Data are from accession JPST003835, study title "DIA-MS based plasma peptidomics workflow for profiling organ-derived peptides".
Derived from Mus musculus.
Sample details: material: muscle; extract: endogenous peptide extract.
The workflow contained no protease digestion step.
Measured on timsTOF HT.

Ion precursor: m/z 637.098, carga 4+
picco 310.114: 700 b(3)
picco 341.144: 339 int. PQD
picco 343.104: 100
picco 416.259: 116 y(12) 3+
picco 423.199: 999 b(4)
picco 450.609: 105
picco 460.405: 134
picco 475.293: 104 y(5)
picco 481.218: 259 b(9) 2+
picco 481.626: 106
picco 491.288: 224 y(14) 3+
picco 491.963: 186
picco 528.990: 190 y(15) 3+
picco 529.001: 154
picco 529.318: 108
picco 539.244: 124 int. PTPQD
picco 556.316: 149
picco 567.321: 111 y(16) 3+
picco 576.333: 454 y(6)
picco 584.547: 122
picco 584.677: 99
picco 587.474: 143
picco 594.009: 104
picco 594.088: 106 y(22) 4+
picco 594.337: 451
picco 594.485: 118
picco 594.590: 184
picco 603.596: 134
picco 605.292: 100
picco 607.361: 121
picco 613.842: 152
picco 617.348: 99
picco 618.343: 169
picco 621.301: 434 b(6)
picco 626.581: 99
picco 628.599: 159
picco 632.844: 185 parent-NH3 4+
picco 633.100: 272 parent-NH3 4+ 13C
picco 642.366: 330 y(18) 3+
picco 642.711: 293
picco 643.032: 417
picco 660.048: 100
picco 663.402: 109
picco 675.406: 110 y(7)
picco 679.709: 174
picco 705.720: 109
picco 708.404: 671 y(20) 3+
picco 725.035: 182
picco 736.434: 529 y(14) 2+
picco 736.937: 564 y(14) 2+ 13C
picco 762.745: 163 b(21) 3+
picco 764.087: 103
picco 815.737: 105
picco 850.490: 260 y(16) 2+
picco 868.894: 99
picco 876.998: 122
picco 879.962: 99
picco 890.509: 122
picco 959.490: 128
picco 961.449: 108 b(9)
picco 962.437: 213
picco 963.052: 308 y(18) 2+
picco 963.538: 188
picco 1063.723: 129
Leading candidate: GDHIPTPQDLPQRKSSLVTSKLAG (0.90)
Chemical formula: C110H185N33O36
Intensity explained: 56%
Backbone bonds with an ion: 12 of 23
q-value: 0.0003
From protein: Alpha-endosulfine (Ensa, P60840)
Organism: Mus musculus
Observed mass: 2544.363 Da
Residues whose order the peaks leave open: G1-D2, P5-T6, P7-Q8, P11-Q12, R13-L17, S20-K21, L22-G24